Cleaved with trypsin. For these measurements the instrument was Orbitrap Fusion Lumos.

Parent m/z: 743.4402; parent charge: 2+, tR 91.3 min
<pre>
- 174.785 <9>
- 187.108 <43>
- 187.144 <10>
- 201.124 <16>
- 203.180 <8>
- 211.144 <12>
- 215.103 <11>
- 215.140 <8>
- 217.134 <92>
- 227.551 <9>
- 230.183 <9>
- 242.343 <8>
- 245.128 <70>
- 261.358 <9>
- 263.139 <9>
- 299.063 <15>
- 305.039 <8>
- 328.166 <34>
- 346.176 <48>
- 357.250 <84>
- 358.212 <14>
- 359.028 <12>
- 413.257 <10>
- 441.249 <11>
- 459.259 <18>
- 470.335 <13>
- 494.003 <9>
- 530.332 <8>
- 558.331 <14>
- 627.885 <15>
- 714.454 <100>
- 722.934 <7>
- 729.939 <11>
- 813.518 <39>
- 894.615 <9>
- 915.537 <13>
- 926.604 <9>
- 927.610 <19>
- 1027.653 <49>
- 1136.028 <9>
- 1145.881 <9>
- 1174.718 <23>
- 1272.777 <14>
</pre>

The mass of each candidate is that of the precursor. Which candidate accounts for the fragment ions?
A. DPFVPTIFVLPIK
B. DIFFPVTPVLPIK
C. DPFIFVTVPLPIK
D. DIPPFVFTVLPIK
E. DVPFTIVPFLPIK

Choice E, DVPFTIVPFLPIK. Tally of matched b and y ions: 3 for A, 2 for B, 2 for C, 2 for D and 8 for E.

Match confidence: 99%
Assigned peaks: 714.45 y6; 217.13 int. PF-CO; 357.25 y3; 245.13 int. PF; 1027.65 y9; 346.18 int. PFT; 187.11 a2; 813.52 y7; 328.17 int. PFT-H2O; 1174.72 y10; 459.26 int. PFTI; 627.89 y11-NH3++; 358.21 int. PFL; 558.33 int. PFTIV; 470.34 y4; 211.14 int. LP; 215.10 b2; 187.14 int. TI-CO; 926.60 y8; 215.14 int. TI